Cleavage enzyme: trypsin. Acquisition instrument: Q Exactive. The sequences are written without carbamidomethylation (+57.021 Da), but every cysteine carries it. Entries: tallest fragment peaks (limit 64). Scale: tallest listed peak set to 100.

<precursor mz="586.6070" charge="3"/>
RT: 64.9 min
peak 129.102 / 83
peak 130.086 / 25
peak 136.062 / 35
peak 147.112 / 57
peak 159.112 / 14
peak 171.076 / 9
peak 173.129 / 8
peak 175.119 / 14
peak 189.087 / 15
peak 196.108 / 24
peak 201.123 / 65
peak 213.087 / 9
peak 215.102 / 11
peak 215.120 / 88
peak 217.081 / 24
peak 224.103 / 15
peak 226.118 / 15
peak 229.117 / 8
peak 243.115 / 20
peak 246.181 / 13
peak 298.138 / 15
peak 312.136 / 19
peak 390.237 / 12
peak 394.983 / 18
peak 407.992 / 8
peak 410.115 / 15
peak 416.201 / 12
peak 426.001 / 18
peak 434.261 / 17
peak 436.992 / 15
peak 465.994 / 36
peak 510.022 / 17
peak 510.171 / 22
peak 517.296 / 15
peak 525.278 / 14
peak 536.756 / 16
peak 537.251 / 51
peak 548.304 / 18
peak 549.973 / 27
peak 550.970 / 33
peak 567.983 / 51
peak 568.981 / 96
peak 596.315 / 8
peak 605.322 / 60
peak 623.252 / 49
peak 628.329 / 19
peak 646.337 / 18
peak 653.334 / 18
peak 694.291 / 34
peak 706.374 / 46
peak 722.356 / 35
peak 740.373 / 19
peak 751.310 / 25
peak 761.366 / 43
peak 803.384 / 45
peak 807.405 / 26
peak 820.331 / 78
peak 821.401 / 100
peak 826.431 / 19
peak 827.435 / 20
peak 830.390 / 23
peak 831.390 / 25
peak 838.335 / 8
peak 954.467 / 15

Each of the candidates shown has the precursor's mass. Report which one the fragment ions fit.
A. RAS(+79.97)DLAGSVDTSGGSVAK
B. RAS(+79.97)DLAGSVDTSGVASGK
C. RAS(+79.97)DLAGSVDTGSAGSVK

C

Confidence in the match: 99%
Fragment ions: 129.102 is y1-H2O | 130.086 is y1-NH3 | 147.112 is y1 | 246.181 is y2 | 312.136 is b5++ | 390.237 is y4 | 510.171 is b4 | 525.278 is b5-H3PO4 | 548.304 is y6 | 596.315 is b6-H3PO4 | 605.322 is y7 | 623.252 is b5 | 653.334 is b7-H3PO4 | 694.291 is b6 | 706.374 is y8 | 740.373 is b8-H3PO4 | 751.310 is b7 | 803.384 is y9-H2O | 820.331 is b8-H2O | 821.401 is y9 | 838.335 is b8 | 954.467 is b10-H3PO4